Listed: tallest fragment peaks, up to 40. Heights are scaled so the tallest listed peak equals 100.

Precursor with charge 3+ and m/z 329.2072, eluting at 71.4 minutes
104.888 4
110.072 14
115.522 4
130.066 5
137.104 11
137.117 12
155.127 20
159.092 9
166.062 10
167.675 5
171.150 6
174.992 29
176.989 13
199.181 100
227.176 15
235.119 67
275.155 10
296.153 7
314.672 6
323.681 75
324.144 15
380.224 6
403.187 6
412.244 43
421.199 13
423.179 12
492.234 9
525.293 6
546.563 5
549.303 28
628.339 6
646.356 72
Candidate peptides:
1. LLLPHWAK[Label:13C(6)15N(2)] | 0.99
Modifications: a heavy SILAC label on K8; Molecular formula: C43[13C]6H76N10[15N]2O9; Error: -0.3 ppm; Matched intensity: 80%; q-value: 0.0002; From protein: Lysosomal acid glucosylceramidase (GBA1, P04062); Organism: Homo sapiens; Residues whose order the peaks leave open: W6-A7
Labelled peaks:
  110.072 immonium H
  137.117 y1-18
  155.127 y1
  159.092 immonium W
  199.181 a2
  227.176 b2
  235.119 internal PH
  275.155 y4(2+)
  296.153 internal HW-28
  323.681 y5(2+)
  324.144 internal HW
  380.224 y6(2+)
  412.244 y3
  421.199 internal PHW
  492.234 internal PHWA
  549.303 y4
  646.356 y5

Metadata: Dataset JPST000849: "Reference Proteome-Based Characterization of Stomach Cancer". Species of origin: Homo sapiens. Conditions of this sample: strain: SNU-1; material: cells; health: stomach cancer; fraction: fraction 7. Cleavage enzyme: trypsin. Spectra were recorded on Q Exactive using HCD fragmentation.